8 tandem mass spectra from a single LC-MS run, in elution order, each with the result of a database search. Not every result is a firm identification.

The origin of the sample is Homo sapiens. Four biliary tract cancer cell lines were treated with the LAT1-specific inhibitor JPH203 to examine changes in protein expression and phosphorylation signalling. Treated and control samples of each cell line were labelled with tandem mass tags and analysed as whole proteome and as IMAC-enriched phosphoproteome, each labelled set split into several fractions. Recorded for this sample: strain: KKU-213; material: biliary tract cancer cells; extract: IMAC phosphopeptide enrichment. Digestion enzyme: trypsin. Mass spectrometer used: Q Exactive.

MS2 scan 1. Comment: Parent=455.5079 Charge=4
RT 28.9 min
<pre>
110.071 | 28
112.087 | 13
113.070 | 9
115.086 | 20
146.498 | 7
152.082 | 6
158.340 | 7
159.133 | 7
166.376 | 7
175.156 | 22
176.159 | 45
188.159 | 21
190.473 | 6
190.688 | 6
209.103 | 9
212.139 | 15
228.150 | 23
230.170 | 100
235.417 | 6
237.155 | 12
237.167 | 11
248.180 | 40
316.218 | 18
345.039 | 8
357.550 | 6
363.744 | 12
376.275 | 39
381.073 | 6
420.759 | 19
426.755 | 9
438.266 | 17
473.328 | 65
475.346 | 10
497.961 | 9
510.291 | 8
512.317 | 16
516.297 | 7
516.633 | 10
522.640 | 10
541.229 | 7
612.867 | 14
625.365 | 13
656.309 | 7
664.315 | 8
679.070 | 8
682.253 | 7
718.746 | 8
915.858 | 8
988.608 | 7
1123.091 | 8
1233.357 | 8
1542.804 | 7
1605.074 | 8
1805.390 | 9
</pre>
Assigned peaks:
y1 +K[TMT6plex] 376.28
y2 +P 473.33
y2^2 237.17
y4^2 +PR 363.74
y7-NH3^2 512.32
y9-NH3^2 625.37
b2-H3PO4^2 228.15
imm(R-NH3) 112.09
tag ion 230.17
Suggested sequence: [TMT6plex]-S[Phospho]RPETGRPRPK[TMT6plex]
ID confidence: 75%
Alternatives: [TMT6plex]-SRPET[Phospho]GRPRPK[TMT6plex] 10%
These differ only in where the modification sits.

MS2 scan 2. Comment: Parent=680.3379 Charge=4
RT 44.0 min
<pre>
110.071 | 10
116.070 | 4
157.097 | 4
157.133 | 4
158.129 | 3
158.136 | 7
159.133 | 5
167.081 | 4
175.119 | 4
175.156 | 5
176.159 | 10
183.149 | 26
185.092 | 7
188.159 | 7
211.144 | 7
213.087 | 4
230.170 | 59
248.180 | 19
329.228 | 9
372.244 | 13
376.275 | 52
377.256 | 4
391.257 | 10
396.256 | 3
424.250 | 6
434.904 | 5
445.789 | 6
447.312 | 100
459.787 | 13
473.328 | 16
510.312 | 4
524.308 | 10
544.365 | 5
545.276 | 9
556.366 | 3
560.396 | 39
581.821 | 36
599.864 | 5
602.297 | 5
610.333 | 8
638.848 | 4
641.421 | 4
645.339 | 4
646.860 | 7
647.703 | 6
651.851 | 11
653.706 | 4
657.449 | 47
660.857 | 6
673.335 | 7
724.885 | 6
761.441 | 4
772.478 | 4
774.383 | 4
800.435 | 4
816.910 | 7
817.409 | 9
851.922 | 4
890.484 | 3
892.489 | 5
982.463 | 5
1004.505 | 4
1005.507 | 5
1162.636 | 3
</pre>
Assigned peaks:
y1 +K[TMT6plex] 376.28
y2 +A 447.31
y3 +L 560.40
y4 +P 657.45
y4^2 329.23
y5 +D 772.48
b2 +[TMT6plex]-GH 424.25
b3^2 +K[TMT6plex] 391.26
b4^2 +H 459.79
b5^2 +E 524.31
b6 +D 1162.64
b6^2 581.82
b7^2 +G 610.33
b8^2 +T 660.86
b9^2 +Q 724.89
b8-H2O^2 651.85
b11-H3PO4^2 816.91
b14-H3PO4^2 982.46
a2 396.26
internal PL-CO 183.15
internal DP-CO 185.09
internal PL 211.14
internal DP 213.09
imm(H) 110.07
tag ion 230.17
b11-H3PO4^2 isotope 817.41
Suggested sequence: [TMT6plex]-GHK[TMT6plex]HEDGTQS[Phospho]DSEDPLAK[TMT6plex]
ID confidence: 80%
Alternatives: [TMT6plex]-GHK[TMT6plex]HEDGTQSDS[Phospho]EDPLAK[TMT6plex] 10%; [TMT6plex]-GHK[TMT6plex]HEDGT[Phospho]QSDSEDPLAK[TMT6plex] 10%
These differ only in where the modification sits.

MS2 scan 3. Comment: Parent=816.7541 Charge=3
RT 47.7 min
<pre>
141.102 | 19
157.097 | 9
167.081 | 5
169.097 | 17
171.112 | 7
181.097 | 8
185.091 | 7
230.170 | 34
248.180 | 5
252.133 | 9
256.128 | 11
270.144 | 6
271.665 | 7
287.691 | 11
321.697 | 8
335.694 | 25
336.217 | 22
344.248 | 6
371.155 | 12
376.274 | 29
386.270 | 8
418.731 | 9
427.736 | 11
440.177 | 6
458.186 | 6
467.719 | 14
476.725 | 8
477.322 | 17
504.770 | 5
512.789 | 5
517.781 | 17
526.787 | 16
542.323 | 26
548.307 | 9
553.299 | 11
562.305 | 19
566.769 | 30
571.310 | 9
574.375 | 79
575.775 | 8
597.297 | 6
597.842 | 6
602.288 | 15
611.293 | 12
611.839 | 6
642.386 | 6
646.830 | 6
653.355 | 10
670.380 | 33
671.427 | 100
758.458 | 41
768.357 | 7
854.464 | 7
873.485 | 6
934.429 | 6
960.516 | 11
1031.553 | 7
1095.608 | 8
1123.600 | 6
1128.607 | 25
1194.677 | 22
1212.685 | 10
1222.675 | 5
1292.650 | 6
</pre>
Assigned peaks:
y1 +K[TMT6plex] 376.27
y2 +T 477.32
y3 +P 574.38
y3^2 287.69
y4 +P 671.43
y4^2 336.22
y5 +S 758.46
y6 +D 873.49
y7 +S 960.52
y8 +A 1031.55
y9 +P 1128.61
b1 +[TMT6plex]-R 386.27
b4 +SS[Phospho]Q 768.36
b6^2 +PS 476.73
b8^2 +PT 575.78
b9^2 +A 611.29
b3-H3PO4 542.32
b3-H3PO4^2 271.67
b4-H3PO4 670.38
b4-H3PO4^2 335.69
b6-H3PO4 854.46
b6-H2O 934.43
b6-H3PO4^2 427.74
b6-H2O^2 467.72
b8-H3PO4^2 526.79
b8-H2O^2 566.77
b9-H3PO4 1123.60
b9-H3PO4^2 562.31
b9-H2O^2 602.29
b10-H3PO4 1222.68
b10-H3PO4^2 611.84
internal PA-CO 141.10
internal PS-CO 157.10
internal PS-H2O 167.08
internal PA 169.10
internal AV 171.11
internal PS 185.09
internal PTA-H2O 252.13
internal PAS 256.13
internal PTA 270.14
internal PASD 371.16
internal PASDS 458.19
internal PSPTAV 553.30
tag ion 230.17
Suggested sequence: [TMT6plex]-RSS[Phospho]QPSPTAVPASDSPPTK[TMT6plex]
ID confidence: 55%
Alternatives: [TMT6plex]-RS[Phospho]SQPSPTAVPASDSPPTK[TMT6plex] 45%
These differ only in where the modification sits.

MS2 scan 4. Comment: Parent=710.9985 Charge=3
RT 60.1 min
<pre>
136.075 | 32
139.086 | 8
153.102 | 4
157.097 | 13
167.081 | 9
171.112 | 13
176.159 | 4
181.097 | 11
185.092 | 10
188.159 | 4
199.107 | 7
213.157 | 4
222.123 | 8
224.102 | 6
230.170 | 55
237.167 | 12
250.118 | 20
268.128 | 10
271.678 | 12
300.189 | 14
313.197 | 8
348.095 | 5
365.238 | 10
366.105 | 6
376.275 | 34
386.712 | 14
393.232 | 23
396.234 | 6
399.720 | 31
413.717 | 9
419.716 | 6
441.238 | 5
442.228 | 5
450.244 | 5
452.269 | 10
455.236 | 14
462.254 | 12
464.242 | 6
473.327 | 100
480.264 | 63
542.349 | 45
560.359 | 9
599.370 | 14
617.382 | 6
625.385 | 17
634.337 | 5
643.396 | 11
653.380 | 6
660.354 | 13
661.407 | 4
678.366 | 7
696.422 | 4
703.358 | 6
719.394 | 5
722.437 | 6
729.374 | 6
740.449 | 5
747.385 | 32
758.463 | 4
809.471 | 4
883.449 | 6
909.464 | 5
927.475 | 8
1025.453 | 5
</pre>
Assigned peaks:
y1 +K[TMT6plex] 376.28
y2 +P 473.33
y2^2 237.17
y5^2 +PTS[Phospho] 419.72
b1 +[TMT6plex]-Y 393.23
b2 +S 480.26
b4 +PT 678.37
y3-H3PO4 542.35
y3-H3PO4^2 271.68
y4-H3PO4 643.40
y5-H3PO4 740.45
b2-H2O 462.25
b4-H2O 660.35
b5-H3PO4 747.39
b7-H2O 1025.45
a1 365.24
a2 452.27
internal SP-CO 157.10
internal SP-H2O 167.08
internal PT-CO 171.11
internal PT-H2O 181.10
internal SP 185.09
internal PT 199.11
internal PTS[Phospho]-H2O 348.10
internal PTS[Phospho] 366.11
imm(Y) 136.08
tag ion 230.17
Suggested sequence: [TMT6plex]-YSPTS[Phospho]PTYSPTS[Phospho]PK[TMT6plex]
ID confidence: 40%
Alternatives: [TMT6plex]-YSPTS[Phospho]PTYS[Phospho]PTSPK[TMT6plex] 35%; [TMT6plex]-YSPTS[Phospho]PT[Phospho]YSPTSPK[TMT6plex] 10%; none of these 15%
These differ only in where the modification sits.

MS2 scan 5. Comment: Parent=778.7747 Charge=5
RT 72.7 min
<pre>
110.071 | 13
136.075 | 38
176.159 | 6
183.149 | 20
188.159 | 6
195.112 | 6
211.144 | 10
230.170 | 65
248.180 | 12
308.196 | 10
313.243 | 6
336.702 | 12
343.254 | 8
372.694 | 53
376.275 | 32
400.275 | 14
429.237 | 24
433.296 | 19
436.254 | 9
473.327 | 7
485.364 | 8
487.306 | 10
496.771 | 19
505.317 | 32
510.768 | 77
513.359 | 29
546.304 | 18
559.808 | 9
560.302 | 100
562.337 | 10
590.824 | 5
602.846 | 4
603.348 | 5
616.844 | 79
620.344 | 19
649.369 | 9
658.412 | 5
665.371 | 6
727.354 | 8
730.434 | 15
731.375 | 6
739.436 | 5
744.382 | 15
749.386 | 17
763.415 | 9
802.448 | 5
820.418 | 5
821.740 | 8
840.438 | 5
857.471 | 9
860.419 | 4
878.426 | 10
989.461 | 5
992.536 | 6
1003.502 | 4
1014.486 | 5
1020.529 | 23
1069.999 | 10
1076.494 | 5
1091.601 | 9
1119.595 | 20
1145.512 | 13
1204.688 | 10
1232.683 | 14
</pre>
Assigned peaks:
y1 +K[TMT6plex] 376.28
y2 +E 505.32
y3 +D 620.34
y4 +E 749.39
y5 +E 878.43
b4 744.38
b4^2 372.69
b5 +L 857.47
b5^2 429.24
b6 +Y 1020.53
b6^2 510.77
b7 +V 1119.60
b7^2 560.30
b8 +L 1232.68
b8^2 616.84
b9^2 +P 665.37
y2-H2O 487.31
y4-H2O 731.38
y5-H2O 860.42
y6-H2O 989.46
y7-H3PO4 1076.49
b4-NH3 727.35
b5-NH3 840.44
b6-NH3 1003.50
a6 992.54
a7 1091.60
a8 1204.69
internal LP-CO 183.15
internal PP 195.11
internal LP 211.14
internal LPP 308.20
internal PPLQ 436.25
imm(H) 110.07
imm(Y) 136.08
tag ion 230.17
Suggested sequence: [TMT6plex]-RENDLYVLPPLQEEEK[TMT6plex]HS[Phospho]S[Phospho]EEEDEK[TMT6plex]
ID confidence: 99%
Molecular formula: C153[13C]12H262N37[15N]3O63P2
Calculated monoisotopic mass: 3888.8316 Da
Bonds covered: 11 of 24
Residues the ladder does not order: R1-D4, P10-E20

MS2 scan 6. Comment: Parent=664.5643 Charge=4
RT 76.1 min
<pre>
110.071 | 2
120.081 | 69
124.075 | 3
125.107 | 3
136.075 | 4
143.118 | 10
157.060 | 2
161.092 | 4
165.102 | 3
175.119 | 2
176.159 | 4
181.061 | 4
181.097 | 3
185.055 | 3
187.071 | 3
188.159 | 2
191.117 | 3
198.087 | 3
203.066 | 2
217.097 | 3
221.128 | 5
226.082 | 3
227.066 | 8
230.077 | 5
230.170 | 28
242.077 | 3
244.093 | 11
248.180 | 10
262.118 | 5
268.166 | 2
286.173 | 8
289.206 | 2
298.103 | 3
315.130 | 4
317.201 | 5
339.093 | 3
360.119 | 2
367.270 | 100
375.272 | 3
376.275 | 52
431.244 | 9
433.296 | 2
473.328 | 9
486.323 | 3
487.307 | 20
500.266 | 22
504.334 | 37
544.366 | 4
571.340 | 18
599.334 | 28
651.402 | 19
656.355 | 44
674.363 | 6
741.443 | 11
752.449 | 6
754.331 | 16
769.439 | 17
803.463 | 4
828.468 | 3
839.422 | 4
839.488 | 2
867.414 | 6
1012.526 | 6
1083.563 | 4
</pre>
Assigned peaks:
y1 +K[TMT6plex] 376.28
y2 +Q 504.33
y3 +F 651.40
y4 +T 752.45
y5 +S 839.49
b1 +[TMT6plex]-S 317.20
b2 +N 431.24
b5 +S[Phospho]VG 754.33
b6 +I 867.41
y2-H2O 486.32
y2-NH3 487.31
b3-H3PO4 500.27
b4-H3PO4 599.33
b5-H3PO4 656.36
b6-H3PO4 769.44
b8-H3PO4 1012.53
b9-H3PO4 1083.56
a1 289.21
a6 839.42
internal SD-H2O 185.06
internal DA 187.07
internal SD 203.07
internal ND 230.08
internal QD 244.09
internal FN 262.12
internal QDA 315.13
imm(F) 120.08
tag ion 230.17
Suggested sequence: [TMT6plex]-SNS[Phospho]VGIQDAFNDGSDSTFQK[TMT6plex]
ID confidence: 99%
Molecular formula: C104[13C]8H174N27[15N]2O43P
Calculated monoisotopic mass: 2654.2267 Da
Bonds covered: 9 of 19
Residues the ladder does not order: S3-G5, Q7-D15

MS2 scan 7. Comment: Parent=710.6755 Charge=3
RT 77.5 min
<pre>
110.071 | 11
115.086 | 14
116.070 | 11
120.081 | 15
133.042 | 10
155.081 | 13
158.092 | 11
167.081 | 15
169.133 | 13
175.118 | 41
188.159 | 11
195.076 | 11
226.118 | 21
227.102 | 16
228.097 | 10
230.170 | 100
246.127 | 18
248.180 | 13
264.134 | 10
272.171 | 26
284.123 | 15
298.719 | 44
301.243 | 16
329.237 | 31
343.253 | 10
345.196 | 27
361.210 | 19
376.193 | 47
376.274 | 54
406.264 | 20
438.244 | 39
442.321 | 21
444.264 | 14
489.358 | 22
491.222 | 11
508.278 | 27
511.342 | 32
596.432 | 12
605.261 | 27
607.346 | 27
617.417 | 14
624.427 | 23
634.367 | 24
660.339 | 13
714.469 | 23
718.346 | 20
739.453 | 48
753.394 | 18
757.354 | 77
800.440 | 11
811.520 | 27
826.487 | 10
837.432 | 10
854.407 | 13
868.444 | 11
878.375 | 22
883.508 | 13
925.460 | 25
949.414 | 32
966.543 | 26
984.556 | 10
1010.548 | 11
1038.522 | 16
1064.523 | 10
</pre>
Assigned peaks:
y1 +R 175.12
y3 +SN 376.19
y4 +D 491.22
y5 +N 605.26
y6 +L 718.35
y7 +C[Carbamidomethyl] 878.38
y8 +A 949.41
b1 +[TMT6plex]-V 329.24
b2 +L 442.32
b5 +S[Phospho]LD 837.43
y1-NH3 158.09
b3-H3PO4 511.34
b4-H3PO4 624.43
b5-H3PO4 739.45
b6-H3PO4 826.49
b7-H3PO4 883.51
b8-H3PO4 984.56
b8-H2O 1064.52
a1 301.24
imm(C(cam)) 133.04
tag ion 230.17
Suggested sequence: [TMT6plex]-VLS[Phospho]LDSGTVAC[Carbamidomethyl]LNDSNR
ID confidence: 99%
Molecular formula: C81[13C]4H146N24[15N]O34PS
Calculated monoisotopic mass: 2129.0027 Da
Bonds covered: 10 of 16
Residues the ladder does not order: S3-D5, S6-V9, S15-N16

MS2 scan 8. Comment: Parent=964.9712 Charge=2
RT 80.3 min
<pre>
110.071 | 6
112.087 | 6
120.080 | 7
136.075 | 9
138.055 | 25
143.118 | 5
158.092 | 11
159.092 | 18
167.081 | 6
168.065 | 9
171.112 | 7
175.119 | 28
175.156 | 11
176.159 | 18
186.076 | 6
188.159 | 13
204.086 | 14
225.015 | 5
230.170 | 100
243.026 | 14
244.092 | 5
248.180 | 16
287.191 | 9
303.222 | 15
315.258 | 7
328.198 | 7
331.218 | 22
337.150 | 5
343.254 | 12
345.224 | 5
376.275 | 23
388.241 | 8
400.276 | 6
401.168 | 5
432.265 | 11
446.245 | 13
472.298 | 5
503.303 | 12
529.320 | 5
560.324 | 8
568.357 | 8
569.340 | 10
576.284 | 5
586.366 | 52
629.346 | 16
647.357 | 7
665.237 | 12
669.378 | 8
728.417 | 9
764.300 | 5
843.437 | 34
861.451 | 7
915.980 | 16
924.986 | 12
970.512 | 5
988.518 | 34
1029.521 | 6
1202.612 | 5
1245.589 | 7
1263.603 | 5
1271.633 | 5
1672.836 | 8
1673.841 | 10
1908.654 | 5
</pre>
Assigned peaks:
y1 +R 175.12
y3 +GL 345.22
y5 +QL 586.37
y8 +WTD 988.52
y10 +VD 1202.61
b1 +[TMT6plex]-T 331.22
b2 +T 432.27
b3 +A 503.30
b4 +G 560.32
y1-NH3 158.09
y3-NH3 328.20
y5-NH3 569.34
y8-H2O 970.51
y11-H3PO4 1271.63
b5-H3PO4 629.35
b6-H3PO4 728.42
b7-H3PO4 843.44
b8-H3PO4 1029.52
b10-H3PO4 1245.59
a1 303.22
precursor-H3PO4^2 915.98
internal LG-CO 143.12
internal LG 171.11
internal DQ 244.09
imm(R-NH3) 112.09
imm(W) 159.09
tag ion 230.17
Suggested sequence: [TMT6plex]-TTAGS[Phospho]VDWTDQLGLR
ID confidence: 98%
Molecular formula: C77[13C]4H131N21[15N]O30P
Calculated monoisotopic mass: 1927.9244 Da
Bonds covered: 9 of 14
Residues the ladder does not order: V6-D7, W8-D10, Q11-L12, G13-L14